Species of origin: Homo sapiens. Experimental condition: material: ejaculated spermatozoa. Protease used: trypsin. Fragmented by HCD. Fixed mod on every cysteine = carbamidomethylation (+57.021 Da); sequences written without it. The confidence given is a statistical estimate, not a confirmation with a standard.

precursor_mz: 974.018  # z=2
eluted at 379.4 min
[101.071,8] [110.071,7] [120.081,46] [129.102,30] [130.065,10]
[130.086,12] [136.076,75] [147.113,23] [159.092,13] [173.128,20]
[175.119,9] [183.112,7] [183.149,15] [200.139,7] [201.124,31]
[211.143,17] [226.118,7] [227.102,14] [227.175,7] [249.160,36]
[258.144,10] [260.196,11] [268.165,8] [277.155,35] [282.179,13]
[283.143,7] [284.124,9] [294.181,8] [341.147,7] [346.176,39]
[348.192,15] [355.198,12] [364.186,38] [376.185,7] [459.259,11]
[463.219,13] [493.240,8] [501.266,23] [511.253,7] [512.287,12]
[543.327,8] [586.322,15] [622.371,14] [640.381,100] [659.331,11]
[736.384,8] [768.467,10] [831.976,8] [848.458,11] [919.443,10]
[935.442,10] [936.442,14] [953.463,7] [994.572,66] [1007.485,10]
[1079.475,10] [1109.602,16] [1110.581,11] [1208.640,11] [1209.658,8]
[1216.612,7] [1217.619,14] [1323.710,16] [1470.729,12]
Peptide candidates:
* YLSLFDVDPEKPPWLK (99%)
PTMs: none | Molecular formula: C95H139N19O25 | Intensity explained: 67% | Precursor neutral mass: 1946.021 Da
Fragment matches: {"120.081": "F immonium", "129.102": "y1-H2O", "130.086": "y1-NH3", "136.076": "Y immonium", "147.113": "y1", "159.092": "W immonium", "173.128": "internal LS-CO", "183.112": "internal LS-H2O", "201.124": "internal LS", "227.102": "internal PE", "249.160": "a2", "258.144": "internal EK", "260.196": "y2", "277.155": "b2", "346.176": "b3-H2O", "348.192": "internal SLF", "355.198": "internal PEK", "364.186": "b3", "376.185": "internal LFD", "459.259": "b4-H2O", "463.219": "internal SLFD", "543.327": "y4", "640.381": "y5", "768.467": "y6", "935.442": "b8-H2O", "953.463": "b8", "994.572": "y8", "1109.602": "y9", "1323.710": "y11"}